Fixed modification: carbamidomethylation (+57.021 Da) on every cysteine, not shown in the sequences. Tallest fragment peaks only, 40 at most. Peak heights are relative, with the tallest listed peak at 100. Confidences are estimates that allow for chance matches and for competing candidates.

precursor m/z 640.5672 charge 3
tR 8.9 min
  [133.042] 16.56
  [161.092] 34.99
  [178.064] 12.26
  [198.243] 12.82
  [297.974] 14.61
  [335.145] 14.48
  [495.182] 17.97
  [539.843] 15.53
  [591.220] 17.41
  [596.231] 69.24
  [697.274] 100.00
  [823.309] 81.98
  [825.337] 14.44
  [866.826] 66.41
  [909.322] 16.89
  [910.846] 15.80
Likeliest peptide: NCCRPSCCQTTCCR [99%]
Formula: C67H114N28O26S6
Precursor error: +0.7 ppm
Matched intensity: 64%
Bonds covered: 7 of 13
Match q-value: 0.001
Interpreted peaks:
  133.042 imm(C(cam))
  335.145 y2
  495.182 y3
  591.220 b4
  596.231 y4
  697.274 y5
  823.309 y12++
  825.337 y6

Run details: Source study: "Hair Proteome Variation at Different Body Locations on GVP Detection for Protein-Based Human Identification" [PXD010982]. The biological source of the sample is Homo sapiens. Experimental condition: material: hair. The peptides result from digestion with trypsin. Spectra from Q Exactive, fragmentation method HCD.